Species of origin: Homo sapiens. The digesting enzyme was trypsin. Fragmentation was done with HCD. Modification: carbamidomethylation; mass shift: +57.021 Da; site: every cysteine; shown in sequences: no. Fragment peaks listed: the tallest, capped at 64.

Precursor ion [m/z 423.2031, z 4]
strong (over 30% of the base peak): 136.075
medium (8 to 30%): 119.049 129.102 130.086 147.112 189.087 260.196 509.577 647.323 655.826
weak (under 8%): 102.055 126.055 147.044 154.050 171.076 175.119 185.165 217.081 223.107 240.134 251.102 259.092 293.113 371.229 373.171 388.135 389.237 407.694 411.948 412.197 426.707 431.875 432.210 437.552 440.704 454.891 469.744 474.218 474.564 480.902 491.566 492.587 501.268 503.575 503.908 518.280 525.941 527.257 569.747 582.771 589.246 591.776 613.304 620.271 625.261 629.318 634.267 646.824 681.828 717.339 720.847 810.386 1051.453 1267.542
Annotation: 102.055 -> imm E; 129.102 -> y1-H2O; 130.086 -> y1-NH3; 136.075 -> imm Y; 147.112 -> y1; 189.087 -> internal-SE-CO; 217.081 -> internal-SE; 223.107 -> a2; 251.102 -> b2; 259.092 -> internal-EE; 260.196 -> y2; 293.113 -> internal-YE; 371.229 -> y3-H2O; 373.171 -> internal-KED; 388.135 -> internal-EEE; 389.237 -> y3; 437.552 -> y10(3+); 440.704 -> b7(2+); 469.744 -> y7(2+); 474.218 -> internal-SEKE; 501.268 -> internal-KEDK; 509.577 -> y12(3+); 518.280 -> y4; 527.257 -> y8(2+); 582.771 -> y9-H2O(2+); 591.776 -> y9(2+); 629.318 -> y5-H2O; 646.824 -> y10-H2O(2+); 647.323 -> y5; 655.826 -> y10(2+); 810.386 -> y6
Proposed peptide: YSEKEDKYEEEIK - favoured, 65% / YSQ[+0.9840]KEDKYEEEIK - outside chance, 20% / none of these - outside chance, 15%